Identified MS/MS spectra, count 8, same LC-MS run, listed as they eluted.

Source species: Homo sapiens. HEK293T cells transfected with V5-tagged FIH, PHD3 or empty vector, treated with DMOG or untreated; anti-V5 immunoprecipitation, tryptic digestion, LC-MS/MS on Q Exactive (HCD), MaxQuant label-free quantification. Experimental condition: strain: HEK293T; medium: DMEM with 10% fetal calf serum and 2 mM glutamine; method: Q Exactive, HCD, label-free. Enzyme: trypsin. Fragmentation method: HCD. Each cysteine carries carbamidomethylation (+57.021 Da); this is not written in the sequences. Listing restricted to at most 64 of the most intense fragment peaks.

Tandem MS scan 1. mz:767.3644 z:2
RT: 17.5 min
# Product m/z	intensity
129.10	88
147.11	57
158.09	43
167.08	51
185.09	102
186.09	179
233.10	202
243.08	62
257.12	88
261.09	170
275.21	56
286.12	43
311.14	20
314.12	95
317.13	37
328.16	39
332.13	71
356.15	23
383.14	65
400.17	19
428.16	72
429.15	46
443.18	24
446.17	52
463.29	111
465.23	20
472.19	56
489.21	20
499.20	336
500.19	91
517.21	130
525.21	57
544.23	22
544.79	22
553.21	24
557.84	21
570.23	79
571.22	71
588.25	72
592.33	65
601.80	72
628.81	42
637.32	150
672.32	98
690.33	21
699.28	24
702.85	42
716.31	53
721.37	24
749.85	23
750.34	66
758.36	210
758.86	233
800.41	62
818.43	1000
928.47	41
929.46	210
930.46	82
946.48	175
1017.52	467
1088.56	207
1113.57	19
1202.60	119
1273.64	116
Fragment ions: y1 = 147.11 | y2 = 275.21 | y4 = 463.29 | y5 = 592.33 | y6 = 721.37 | y7 = 818.43 | y8 = 946.48 | y9 = 1017.52 | y10 = 1088.56 | y10 2+ = 544.79 | y11 = 1202.60 | y11 2+ = 601.80 | y12 = 1273.64 | y12 2+ = 637.32 | y13 2+ = 702.85 | b2 = 261.09 | b3 = 332.13 | b4 = 446.17 | b5 = 517.21 | b6 = 588.25 | b7 = 716.31 | y1-H2O = 129.10 | y7-H2O = 800.41 | y8-H2O = 928.47 | y8-NH3 = 929.46 | y8-NH3 2+ = 465.23 | y12-NH3 2+ = 628.81 | b2-H2O = 243.08 | b3-H2O = 314.12 | b4-H2O = 428.16 | b4-NH3 = 429.15 | b5-H2O = 499.20 | b6-H2O = 570.23 | b6-NH3 = 571.22 | b7-NH3 = 699.28 | a2 = 233.10 | a5 = 489.21 | parent-H2O 2+ = 758.36 | parent-NH3 2+ = 758.86 | int(AN-CO) = 158.09 | int(AN) = 186.09 | int(ANA) = 257.12 | int(MAN) = 317.13 | int(ANAA) = 328.16 | int(PEE) = 356.15 | int(PEES) = 443.18 | int(PEEST) = 544.23 | int(PEESTK) = 672.32
Leading candidate: EMANAAQPEESTKK (99%)
Mods: none
Elemental formula: C62H104N18O25S
Explained intensity: 88%
Residues the ladder does not order: S11-T12

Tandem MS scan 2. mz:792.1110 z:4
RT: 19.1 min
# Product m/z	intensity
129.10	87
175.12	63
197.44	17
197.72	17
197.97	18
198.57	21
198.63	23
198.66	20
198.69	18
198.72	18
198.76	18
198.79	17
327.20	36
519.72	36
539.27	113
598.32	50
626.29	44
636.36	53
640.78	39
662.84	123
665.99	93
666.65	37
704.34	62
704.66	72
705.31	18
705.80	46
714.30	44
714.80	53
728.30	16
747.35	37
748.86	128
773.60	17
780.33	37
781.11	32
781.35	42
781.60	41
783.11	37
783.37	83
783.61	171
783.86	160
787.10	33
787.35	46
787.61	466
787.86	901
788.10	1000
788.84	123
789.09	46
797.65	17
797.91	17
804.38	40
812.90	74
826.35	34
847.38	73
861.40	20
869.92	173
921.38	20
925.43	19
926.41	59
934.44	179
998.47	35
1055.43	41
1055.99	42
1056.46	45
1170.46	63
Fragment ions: y1 = 175.12 | y5 2+ = 327.20 | y10 2+ = 598.32 | y11 2+ = 662.84 | y13 2+ = 748.86 | y14 2+ = 812.90 | y15 2+ = 869.92 | y16 2+ = 934.44 | y17 2+ = 998.47 | y17 3+ = 665.99 | y18 2+ = 1055.99 | y18 3+ = 704.34 | y19 3+ = 747.35 | y22 3+ = 847.38 | b5 = 626.29 | b8 = 926.41 | b9 = 1055.43 | b10 = 1170.46 | b12 2+ = 714.30 | b16 2+ = 921.38 | y5-NH3 = 636.36 | y14-NH3 2+ = 804.38 | y15-NH3 2+ = 861.40 | y16-H2O 2+ = 925.43 | b7-NH3 = 780.33 | b9-NH3 2+ = 519.72 | b11-H2O 2+ = 640.78 | b12-H2O 2+ = 705.31 | b12-NH3 2+ = 705.80 | b14-H2O 2+ = 826.35 | parent-H2O 4+ = 787.61 | parent-NH3 4+ = 787.86 | b12 2+ iso1 = 714.80 | parent-NH3 4+ iso1 = 788.10
Leading candidate: QPREDGNEEDKENQGDETQGQQPPQRR (90%)
Mods: none
Elemental formula: C124H197N45O53
Explained intensity: 75%
Residues the ladder does not order: Q1-D5, G6-E8, G15-D16, T18-Q22, P23-R26

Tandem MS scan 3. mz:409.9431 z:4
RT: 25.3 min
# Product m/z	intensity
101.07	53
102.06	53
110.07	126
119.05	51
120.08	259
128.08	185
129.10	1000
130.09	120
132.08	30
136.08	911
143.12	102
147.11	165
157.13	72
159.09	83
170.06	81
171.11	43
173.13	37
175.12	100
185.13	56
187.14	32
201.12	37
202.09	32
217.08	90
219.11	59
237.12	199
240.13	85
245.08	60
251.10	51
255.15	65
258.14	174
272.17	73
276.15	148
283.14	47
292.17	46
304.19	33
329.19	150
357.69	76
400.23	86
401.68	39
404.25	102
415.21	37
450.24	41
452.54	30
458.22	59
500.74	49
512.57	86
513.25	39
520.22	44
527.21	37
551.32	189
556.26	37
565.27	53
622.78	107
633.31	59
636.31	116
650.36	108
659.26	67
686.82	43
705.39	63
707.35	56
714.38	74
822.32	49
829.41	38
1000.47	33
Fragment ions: y1 = 147.11 | y2 = 276.15 | y3 = 404.25 | y4 = 551.32 | y5 = 714.38 | y5 2+ = 357.69 | y6 = 829.41 | y6 2+ = 415.21 | y8 = 1000.47 | y8 2+ = 500.74 | y9 2+ = 565.27 | y10 2+ = 622.78 | y11 2+ = 686.82 | y11 3+ = 458.22 | y12 3+ = 512.57 | y1-H2O = 129.10 | y1-NH3 = 130.09 | y2-H2O = 258.14 | y9-H2O 2+ = 556.26 | a2 = 237.12 | int(DE-CO) = 217.08 | int(DE) = 245.08 | int(YK) = 292.17 | imm. E = 102.06 | imm. F = 120.08 | imm. Y = 136.08
Leading candidate: TYKDEGNDYFKEK (99%)
Mods: none
Elemental formula: C73H105N17O26
Explained intensity: 63%
Residues the ladder does not order: G6-N7

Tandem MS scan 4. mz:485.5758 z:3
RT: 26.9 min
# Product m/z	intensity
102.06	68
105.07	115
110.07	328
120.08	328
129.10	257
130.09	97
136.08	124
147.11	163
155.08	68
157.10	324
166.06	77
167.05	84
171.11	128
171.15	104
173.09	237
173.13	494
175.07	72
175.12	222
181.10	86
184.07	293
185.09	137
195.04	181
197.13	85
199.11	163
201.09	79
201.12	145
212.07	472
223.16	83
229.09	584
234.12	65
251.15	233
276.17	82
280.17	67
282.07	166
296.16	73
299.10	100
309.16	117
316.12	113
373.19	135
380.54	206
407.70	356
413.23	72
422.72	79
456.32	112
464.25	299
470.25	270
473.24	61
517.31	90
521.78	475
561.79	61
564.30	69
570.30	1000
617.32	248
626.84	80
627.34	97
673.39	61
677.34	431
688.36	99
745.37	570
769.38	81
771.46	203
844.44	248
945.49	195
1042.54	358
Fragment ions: y1 = 175.12 | y2 = 276.17 | y3 = 413.23 | y4 = 470.25 | y5 = 617.32 | y5 2+ = 309.16 | y6 = 688.36 | y7 = 745.37 | y7 2+ = 373.19 | y8 = 844.44 | y8 2+ = 422.72 | y9 = 945.49 | y10 = 1042.54 | y10 2+ = 521.78 | y11 2+ = 570.30 | y11 3+ = 380.54 | b2 = 229.09 | b3 = 316.12 | y9-H2O 2+ = 464.25 | y11-NH3 2+ = 561.79 | b2-NH3 = 212.07 | b3-NH3 = 299.10 | int(VG-CO) = 129.10 | int(VG) = 157.10 | int(PT-CO) = 171.11 | int(TV-CO) = 173.13 | int(PT-H2O) = 181.10 | int(SP) = 185.09 | int(PT) = 199.11 | int(TV) = 201.12 | int(PPT) = 296.16 | imm. H = 110.07 | imm. F = 120.08
Leading candidate: NNSPPTVGAFGHTR (99%)
Mods: none
Elemental formula: C62H95N21O20
Explained intensity: 67%
Residues the ladder does not order: none

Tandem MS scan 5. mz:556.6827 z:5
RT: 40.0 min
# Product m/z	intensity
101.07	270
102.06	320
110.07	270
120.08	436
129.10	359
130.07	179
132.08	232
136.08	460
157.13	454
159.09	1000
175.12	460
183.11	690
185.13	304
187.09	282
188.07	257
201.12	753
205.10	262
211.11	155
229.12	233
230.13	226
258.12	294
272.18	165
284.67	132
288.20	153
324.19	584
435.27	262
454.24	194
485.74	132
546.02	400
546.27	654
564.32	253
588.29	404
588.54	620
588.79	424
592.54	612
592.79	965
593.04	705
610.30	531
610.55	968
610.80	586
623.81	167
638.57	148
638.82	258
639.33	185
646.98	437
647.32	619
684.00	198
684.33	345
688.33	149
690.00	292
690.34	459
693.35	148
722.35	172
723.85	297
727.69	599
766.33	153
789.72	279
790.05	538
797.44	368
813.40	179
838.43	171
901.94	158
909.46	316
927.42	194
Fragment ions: y1 = 175.12 | y4 2+ = 284.67 | y9 2+ = 623.81 | y10 2+ = 688.33 | y11 2+ = 723.85 | y15 3+ = 646.98 | y16 3+ = 690.00 | y17 3+ = 727.69 | y18 3+ = 789.72 | y19 3+ = 813.40 | b2 = 229.12 | b10 2+ = 610.80 | b2-H2O = 211.11 | b3-H2O = 324.19 | a1 = 102.06 | a2 = 201.12 | imm. Q = 101.07 | imm. H = 110.07 | imm. Y = 136.08 | imm. W = 159.09 | y15 3+ iso1 = 647.32 | y16 3+ iso1 = 690.34 | y18 3+ iso1 = 790.05
Leading candidate: EVLAWLEHNQLAEKEEYEHQKR (99%)
Mods: none
Elemental formula: C123H187N35O39
Explained intensity: 39%
Residues the ladder does not order: E1-V2, H8-Q10, K14-E18, H19-K21

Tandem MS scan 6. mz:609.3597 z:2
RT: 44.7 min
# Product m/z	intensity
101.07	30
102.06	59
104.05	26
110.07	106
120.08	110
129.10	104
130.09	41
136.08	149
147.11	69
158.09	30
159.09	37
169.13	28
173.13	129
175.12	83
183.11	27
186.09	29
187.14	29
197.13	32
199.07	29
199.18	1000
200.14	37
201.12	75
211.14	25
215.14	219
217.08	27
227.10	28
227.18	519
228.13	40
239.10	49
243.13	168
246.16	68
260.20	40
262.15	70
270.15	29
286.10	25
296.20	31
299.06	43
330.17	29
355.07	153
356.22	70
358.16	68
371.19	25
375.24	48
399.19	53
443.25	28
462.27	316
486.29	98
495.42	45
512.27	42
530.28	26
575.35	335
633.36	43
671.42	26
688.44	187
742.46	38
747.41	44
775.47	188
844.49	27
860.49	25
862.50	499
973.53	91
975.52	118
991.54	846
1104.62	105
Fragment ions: y1 = 175.12 | y2 = 262.15 | y3 = 375.24 | y4 = 462.27 | y5 = 575.35 | y6 = 688.44 | y7 = 775.47 | y8 = 862.50 | y9 = 991.54 | y10 = 1104.62 | b2 = 227.18 | b3 = 356.22 | b4 = 443.25 | b5 = 530.28 | y1-NH3 = 158.09 | y8-H2O = 844.49 | y9-H2O = 973.53 | b5-H2O = 512.27 | a2 = 199.18 | int(SL-CO) = 173.13 | int(SL-H2O) = 183.11 | int(ES-H2O) = 199.07 | int(SL) = 201.12 | int(LE-CO) = 215.14 | int(ES) = 217.08 | int(LE) = 243.13 | int(LES) = 330.17 | imm. E = 102.06
Leading candidate: LLESSLISLSR (99%)
Mods: none
Elemental formula: C53H96N14O18
Explained intensity: 73%
Residues the ladder does not order: none

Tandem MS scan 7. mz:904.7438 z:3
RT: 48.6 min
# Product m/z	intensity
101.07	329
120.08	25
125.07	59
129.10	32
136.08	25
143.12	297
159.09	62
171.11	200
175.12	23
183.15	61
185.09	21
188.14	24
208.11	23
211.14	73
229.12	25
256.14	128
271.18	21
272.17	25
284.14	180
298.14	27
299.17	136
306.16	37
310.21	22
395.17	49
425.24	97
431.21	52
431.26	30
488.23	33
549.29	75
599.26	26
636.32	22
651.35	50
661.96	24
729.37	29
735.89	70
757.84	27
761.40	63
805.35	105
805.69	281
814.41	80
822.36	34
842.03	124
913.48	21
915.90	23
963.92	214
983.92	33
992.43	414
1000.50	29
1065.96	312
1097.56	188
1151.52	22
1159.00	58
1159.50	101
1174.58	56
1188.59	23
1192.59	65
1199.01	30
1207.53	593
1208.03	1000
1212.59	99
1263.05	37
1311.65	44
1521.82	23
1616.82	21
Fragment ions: y1 = 175.12 | y2 = 272.17 | y12 2+ = 757.84 | y13 2+ = 822.36 | y16 2+ = 963.92 | y17 2+ = 992.43 | y18 2+ = 1065.96 | y19 2+ = 1159.00 | y20 2+ = 1207.53 | y20 3+ = 805.35 | b2 = 171.11 | b3 = 299.17 | b6 = 729.37 | y9-NH3 = 1151.52 | y17-NH3 2+ = 983.92 | y20-NH3 2+ = 1199.01 | y21-NH3 2+ = 1263.05 | a2 = 143.12 | a3 = 271.18 | int(PW-CO) = 256.14 | int(PW) = 284.14 | int(PWF) = 431.21 | int(PWFG) = 488.23 | imm. Q = 101.07 | imm. F = 120.08 | imm. Y = 136.08 | imm. W = 159.09 | y20 3+ iso1 = 805.69 | y19 2+ iso1 = 1159.50 | y20 2+ iso1 = 1208.03
Leading candidate: GIQPWFGPGEETNMGSWCYSRPR (90%)
Mods: only the fixed ones
Elemental formula: C120H170N34O35S2
Explained intensity: 74%
Residues the ladder does not order: G1-I2, P8-E10, T12-R21

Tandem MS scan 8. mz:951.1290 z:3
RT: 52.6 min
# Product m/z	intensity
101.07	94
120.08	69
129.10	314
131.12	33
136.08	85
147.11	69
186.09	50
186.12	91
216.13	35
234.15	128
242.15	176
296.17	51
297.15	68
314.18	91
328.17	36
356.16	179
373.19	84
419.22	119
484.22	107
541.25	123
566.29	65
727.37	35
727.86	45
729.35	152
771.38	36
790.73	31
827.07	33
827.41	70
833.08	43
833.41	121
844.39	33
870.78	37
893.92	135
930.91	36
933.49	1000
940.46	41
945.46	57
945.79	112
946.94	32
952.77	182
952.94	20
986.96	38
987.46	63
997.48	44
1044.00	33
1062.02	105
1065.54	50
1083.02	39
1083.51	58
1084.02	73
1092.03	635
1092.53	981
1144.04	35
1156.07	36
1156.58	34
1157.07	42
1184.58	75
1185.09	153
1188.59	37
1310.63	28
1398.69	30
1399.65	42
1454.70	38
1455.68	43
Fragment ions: y1 = 147.11 | y2 = 234.15 | y4 = 419.22 | y5 = 566.29 | y6 = 729.35 | y7 = 844.39 | y15 2+ = 893.92 | y17 2+ = 986.96 | y19 2+ = 1092.03 | y20 2+ = 1156.07 | y21 2+ = 1184.58 | b3 = 356.16 | b4 = 484.22 | b5 = 541.25 | b10 = 1065.54 | b13 2+ = 727.37 | b15 2+ = 833.41 | b17 2+ = 940.46 | b19 2+ = 1062.02 | y1-H2O = 129.10 | y2-H2O = 216.13 | y19-H2O 2+ = 1083.02 | y19-NH3 2+ = 1083.51 | b9-NH3 = 933.49 | a3 = 328.17 | parent-NH3 3+ = 945.46 | int(QG) = 186.09 | int(GK) = 186.12 | int(LQ) = 242.15 | int(QGK) = 314.18 | int(MLQ) = 373.19 | imm. Q = 101.07 | imm. F = 120.08 | imm. Y = 136.08 | parent-NH3 3+ iso1 = 945.79 | y17 2+ iso1 = 987.46 | y19 2+ iso1 = 1092.53 | y21 2+ iso1 = 1185.09
Leading candidate: (pyro)-QMLQGKPLADTMRPDTLQDYFGQSK (99%)
Mods: cyclisation to pyroglutamate on the N-terminus
Elemental formula: C124H195N33O40S2
Explained intensity: 83%
Residues the ladder does not order: Q1-L3, P7-L8, A9-D10, T11-R13, P14-D15, T16-L17, G22-Q23